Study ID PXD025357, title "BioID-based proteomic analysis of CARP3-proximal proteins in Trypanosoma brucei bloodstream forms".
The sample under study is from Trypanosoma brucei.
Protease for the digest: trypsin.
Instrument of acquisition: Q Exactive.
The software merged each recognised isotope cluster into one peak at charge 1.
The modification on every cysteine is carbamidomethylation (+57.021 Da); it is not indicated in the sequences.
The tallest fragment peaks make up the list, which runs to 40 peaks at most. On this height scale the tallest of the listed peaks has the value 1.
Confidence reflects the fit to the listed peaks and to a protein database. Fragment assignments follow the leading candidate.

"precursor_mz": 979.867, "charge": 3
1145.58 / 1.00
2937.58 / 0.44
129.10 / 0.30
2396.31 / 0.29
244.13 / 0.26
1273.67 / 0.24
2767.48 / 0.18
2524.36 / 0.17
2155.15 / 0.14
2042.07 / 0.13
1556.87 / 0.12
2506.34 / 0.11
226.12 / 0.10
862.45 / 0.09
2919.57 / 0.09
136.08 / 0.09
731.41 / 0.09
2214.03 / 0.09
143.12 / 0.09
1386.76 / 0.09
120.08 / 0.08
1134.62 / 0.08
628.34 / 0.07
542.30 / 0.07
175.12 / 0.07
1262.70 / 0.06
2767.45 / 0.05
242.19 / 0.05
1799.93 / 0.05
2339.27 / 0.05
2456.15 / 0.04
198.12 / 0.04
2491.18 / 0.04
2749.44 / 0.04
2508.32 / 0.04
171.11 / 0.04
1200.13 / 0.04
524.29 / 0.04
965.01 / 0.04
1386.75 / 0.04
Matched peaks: 175.12: y1 | 731.41: y7 | 862.45: y8 | 1145.58: y10 | 1273.67: y11 | 1386.75: y12 | 1556.87: y14 | 1799.93: y16 | 965.01: y17++ | 2042.07: y18 | 2155.15: y19 | 1134.62: y20++ | 2339.27: y21 | 2396.31: y22 | 2524.36: y23 | 1262.70: y23++ | 2767.48: y25 | 171.11: b2 | 542.30: b5 | 628.34: y11-H2O++ | 2506.34: y23-H2O | 2749.44: y25-H2O | 524.29: b5-H2O | 143.12: a2 | 2937.58: parent | 242.19: int IK | 244.13: int DK
Assignment: GIDKQGALLLEQDGIIKPWMGGEISLR
Estimated confidence: very high
Alternative assignments: none
Molecular formula: C131H217N35O39S
Matched intensity: 78%
Cleavages seen: 16 of 26
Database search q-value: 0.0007
From protein: Bifunctional ligase/repressor BirA (birA, P06709)
Position in protein: 291-317
Measured neutral mass: 2936.579 Da